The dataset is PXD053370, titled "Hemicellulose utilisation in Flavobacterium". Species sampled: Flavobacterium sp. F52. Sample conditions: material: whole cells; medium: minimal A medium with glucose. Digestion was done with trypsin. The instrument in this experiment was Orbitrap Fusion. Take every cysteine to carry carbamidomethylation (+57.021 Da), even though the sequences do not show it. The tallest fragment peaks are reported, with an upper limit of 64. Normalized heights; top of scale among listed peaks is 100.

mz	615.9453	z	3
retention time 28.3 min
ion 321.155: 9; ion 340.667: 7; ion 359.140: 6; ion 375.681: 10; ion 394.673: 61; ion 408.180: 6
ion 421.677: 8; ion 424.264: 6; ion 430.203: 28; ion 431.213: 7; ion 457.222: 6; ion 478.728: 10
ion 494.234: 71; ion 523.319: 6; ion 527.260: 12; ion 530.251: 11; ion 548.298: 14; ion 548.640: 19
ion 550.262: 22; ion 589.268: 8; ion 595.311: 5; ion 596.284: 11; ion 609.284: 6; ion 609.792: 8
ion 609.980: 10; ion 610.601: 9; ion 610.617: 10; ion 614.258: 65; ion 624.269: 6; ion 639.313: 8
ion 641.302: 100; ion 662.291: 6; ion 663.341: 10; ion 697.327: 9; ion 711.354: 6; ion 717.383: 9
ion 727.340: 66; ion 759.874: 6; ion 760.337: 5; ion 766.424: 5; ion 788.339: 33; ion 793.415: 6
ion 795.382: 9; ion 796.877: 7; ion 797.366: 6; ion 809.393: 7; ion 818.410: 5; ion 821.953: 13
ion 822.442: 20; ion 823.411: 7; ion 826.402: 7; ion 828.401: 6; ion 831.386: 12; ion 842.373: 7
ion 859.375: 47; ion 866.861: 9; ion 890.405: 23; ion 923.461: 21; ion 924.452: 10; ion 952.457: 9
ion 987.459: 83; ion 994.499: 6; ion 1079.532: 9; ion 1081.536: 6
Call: KWDPNM(ox)APYIYM(ox)ER
Match confidence: confident, 99%
PTMs: oxidation on M6 and oxidation on M12
Calculated monoisotopic mass: 1844.8226 Da
Precursor mass error: -4.6 ppm
Intensity explained: 64%
Neutral mass: 1844.814 Da
Residues the ladder does not order: K1-D3, Y11-R14
Assignments: 614.258 y4, 727.340 y5 +I, 890.405 y6 +Y, 987.459 y7 +P, 494.234 y7^2, 430.203 b3 +KWD, 527.260 b4 +P, 641.302 b5 +N, 321.155 b5^2, 788.339 b6 +M(ox), 394.673 b6^2, 859.375 b7 +A, 550.262 y4-CH4SO, 663.341 y5-CH4SO, 923.461 y7-CH4SO, 994.499 y8-CH4SO, 795.382 b7-CH4SO, 421.677 b7-NH3^2, 359.140 internal PNM(ox)